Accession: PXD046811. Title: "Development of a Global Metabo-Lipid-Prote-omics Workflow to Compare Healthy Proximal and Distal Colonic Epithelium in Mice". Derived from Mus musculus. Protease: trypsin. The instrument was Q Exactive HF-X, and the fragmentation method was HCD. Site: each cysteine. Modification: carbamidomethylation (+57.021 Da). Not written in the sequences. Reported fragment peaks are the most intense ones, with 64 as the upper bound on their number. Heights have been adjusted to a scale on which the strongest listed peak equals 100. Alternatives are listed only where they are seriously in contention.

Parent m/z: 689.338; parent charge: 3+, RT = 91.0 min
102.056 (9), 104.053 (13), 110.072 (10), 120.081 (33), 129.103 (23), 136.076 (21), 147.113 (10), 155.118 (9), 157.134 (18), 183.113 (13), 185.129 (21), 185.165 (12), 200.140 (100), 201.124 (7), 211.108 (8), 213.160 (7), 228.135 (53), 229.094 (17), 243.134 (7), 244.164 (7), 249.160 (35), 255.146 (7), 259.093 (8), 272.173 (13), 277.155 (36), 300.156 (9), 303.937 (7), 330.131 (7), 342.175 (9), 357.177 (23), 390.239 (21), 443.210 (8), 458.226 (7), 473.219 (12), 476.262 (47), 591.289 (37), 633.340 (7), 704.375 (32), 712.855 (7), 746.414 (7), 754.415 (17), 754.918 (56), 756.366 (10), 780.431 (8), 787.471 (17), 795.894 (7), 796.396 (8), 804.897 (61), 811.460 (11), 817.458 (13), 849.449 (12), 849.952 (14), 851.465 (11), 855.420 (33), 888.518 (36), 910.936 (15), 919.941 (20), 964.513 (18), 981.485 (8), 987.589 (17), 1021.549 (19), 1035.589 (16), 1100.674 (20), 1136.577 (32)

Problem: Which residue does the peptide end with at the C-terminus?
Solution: R, arginine.

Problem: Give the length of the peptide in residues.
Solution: Residues: 18.

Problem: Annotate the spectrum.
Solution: y2 +PR 272.173, y4 +GF 476.262, y5 +D 591.289, y6 +L 704.375, y7 +L 817.458, y9 +GF 1021.549, y10 +N(deam) 1136.577, y12++ +CK 712.855, y13++ +S 756.366, y14++ +P 804.897, y15++ +T 855.420, y16++ +E 919.941, b2 +NL 228.135, b3 +E 357.177, b4 +T 458.226, y2-NH3 255.146, y14-H2O++ 795.894, y16-H2O++ 910.936, b2-NH3 211.108, a2 200.140, int(LE) 243.134, int(PSCK) 473.219, imm. E 102.056, imm. F 120.081, y14-H2O++ M+1 796.396

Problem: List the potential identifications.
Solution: NLETPSCKN(deam)GFLLDGFPR
Certainty: secure, 99%

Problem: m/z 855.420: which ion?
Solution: The signal at m/z 855.420 corresponds to y15++, namely the last 15 residues (TPSCKNGFLLDGFPR), charge 2+.

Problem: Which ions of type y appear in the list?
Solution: y2, y4, y5, y6, y7, y9, y10, y12, y13, y14, y15 and y16.